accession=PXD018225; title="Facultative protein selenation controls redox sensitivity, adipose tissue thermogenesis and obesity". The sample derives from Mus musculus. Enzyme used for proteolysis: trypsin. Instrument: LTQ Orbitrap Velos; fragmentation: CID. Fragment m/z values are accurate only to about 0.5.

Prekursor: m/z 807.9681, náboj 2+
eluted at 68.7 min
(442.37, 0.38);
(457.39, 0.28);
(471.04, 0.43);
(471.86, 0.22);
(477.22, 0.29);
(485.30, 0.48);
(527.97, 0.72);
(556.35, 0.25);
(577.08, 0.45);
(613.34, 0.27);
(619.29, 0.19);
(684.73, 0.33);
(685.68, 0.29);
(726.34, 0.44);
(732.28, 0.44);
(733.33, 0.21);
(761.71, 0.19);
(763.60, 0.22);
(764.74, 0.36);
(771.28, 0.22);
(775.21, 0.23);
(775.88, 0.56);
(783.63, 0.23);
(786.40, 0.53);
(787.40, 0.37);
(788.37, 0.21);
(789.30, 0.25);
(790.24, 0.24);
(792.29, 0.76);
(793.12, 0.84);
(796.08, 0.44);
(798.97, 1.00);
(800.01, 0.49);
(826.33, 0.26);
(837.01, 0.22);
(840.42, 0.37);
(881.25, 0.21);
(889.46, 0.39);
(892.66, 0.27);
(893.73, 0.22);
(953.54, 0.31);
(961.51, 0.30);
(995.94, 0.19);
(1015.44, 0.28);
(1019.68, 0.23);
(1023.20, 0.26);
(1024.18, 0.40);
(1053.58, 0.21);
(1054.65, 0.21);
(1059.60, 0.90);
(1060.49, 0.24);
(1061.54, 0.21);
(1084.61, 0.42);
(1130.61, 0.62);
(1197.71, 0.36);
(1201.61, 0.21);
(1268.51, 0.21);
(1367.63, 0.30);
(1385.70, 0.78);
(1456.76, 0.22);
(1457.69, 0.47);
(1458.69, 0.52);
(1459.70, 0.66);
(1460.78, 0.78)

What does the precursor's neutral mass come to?
(m/z − 1.00728) × 2 = 1613.922 Da.

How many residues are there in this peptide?
14 residues long.

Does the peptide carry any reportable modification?
Yes, specifically a TMT 6/10/11-plex tag on the N-terminus.

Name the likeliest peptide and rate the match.
[TMT6plex]-PSAAGINLMIGSVR
Confidence: 0.99

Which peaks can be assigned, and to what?
457.39 is a3; 485.30 is b3; 556.35 is b4; 613.34 is b5; 726.34 is b6; 798.97 is p-18(2+); 840.42 is b7; 889.46 is y8; 953.54 is b8; 1059.60 is y10; 1060.49 is y10 iso1; 1084.61 is b9; 1130.61 is y11; 1197.71 is b10; 1201.61 is y12